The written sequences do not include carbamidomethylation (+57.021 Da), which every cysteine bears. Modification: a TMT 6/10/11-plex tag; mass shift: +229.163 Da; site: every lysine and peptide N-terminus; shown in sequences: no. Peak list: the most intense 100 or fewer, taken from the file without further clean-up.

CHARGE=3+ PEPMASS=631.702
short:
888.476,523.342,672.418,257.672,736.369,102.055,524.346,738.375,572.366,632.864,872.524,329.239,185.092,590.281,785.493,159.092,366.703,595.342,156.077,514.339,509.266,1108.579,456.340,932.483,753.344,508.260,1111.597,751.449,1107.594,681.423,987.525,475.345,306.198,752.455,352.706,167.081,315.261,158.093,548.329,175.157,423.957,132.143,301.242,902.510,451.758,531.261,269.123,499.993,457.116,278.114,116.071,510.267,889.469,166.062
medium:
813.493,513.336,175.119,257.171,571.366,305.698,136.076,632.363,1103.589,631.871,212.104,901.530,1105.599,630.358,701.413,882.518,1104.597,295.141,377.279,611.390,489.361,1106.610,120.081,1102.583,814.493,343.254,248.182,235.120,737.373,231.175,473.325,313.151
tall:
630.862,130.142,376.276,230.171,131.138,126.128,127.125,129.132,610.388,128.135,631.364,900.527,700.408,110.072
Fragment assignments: 376.276: y1 +K | 513.336: y2 +H | 257.171: y2(2+) | 610.388: y3 +P | 305.698: y3(2+) | 681.423: y4 +A | 343.254: b1 +L | 456.340: b2 +L | 571.366: b3 +D | 700.408: b4 +E | 813.493: b5 +L | 900.527: b6 +S | 882.518: b6-18 | 315.261: a1 | 672.418: a4 | 785.493: a5 | 872.524: a6 | 167.081: int(SP-18) | 185.092: int(SP) | 212.104: int(PN) | 235.120: int(PH) | 295.141: int(PNT-18) | 313.151: int(PNT) | 102.055: imm(E) | 110.072: imm(H) | 230.171: intact tag | 126.128: reporter | 127.125: reporter | 128.135: reporter | 129.132: reporter | 130.142: reporter | 131.138: reporter | 132.143: reporter isotope | 231.175: intact tag isotope | 257.672: y2(2+) isotope | 306.198: y3(2+) isotope | 377.279: y1 isotope | 514.339: y2 isotope | 572.366: b3 isotope | 611.390: y3 isotope | 701.413: b4 isotope | 814.493: b5 isotope | 901.530: b6 isotope
Shortlist:
* LLDELSPNTAPHK, probability 99%
Explained intensity: 67% | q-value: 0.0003 | Species: Homo sapiens

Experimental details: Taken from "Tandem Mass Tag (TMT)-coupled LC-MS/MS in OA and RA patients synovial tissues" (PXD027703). The material is from Homo sapiens. Recorded for this sample: run type: fraction series; material: synovial tissue; mixed groups: rheumatoid arthritis pools and osteoarthritis pools; extract: high pH reversed-phase peptide fraction. The digesting enzyme was trypsin. Precursors were fragmented using HCD; instrument: Q Exactive.